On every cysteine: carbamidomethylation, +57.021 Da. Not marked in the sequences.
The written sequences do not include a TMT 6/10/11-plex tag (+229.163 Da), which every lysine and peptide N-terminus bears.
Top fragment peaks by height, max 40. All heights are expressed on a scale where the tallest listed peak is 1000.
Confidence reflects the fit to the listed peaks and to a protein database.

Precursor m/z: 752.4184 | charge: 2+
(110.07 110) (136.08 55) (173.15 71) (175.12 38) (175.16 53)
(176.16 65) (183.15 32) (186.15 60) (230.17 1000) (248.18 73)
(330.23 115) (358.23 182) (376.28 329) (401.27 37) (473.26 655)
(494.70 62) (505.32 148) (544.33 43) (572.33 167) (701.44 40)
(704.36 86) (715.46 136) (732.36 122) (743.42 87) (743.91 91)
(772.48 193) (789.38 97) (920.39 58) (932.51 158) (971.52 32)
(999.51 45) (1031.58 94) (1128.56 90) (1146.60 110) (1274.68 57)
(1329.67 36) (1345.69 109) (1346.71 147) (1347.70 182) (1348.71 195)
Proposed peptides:
1. QDVCGPLEK - 99%
Chemical formula: C59[13C]8H112N14[15N]2O20S
Cleavages seen: 7 of 8
Observed mass: 1502.822 Da
Peak labels:
(110.07 110) [?] (136.08 55) [?] (173.15 71) [?] (175.12 38) [?] (175.16 53) [?]
(176.16 65) [?] (183.15 32) [?] (186.15 60) [?] (230.17 1000) [cleaved tag] (248.18 73) [?]
(330.23 115) [a_1+] (358.23 182) [b_1+] (376.28 329) [y_1+] (401.27 37) [?] (473.26 655) [b_2+]
(494.70 62) [?] (505.32 148) [y_2+] (544.33 43) [a_3+] (572.33 167) [b_3+] (701.44 40) [?]
(704.36 86) [a_4+] (715.46 136) [y_4+] (732.36 122) [b_4+] (743.42 87) [parent-H2O++] (743.91 91) [parent-NH3++]
(772.48 193) [y_5+] (789.38 97) [b_5+] (920.39 58) [?] (932.51 158) [y_6+] (971.52 32) [a_7+]
(999.51 45) [b_7+] (1031.58 94) [y_7+] (1128.56 90) [b_8+] (1146.60 110) [y_8+] (1274.68 57) [?]
(1329.67 36) [?] (1345.69 109) [?] (1346.71 147) [?] (1347.70 182) [?] (1348.71 195) [?]

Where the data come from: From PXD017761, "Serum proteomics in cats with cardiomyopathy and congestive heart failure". The sample under study is from Felis catus. Recorded for this sample: material: serum. Proteolysis: trypsin. The instrument used was Q Exactive.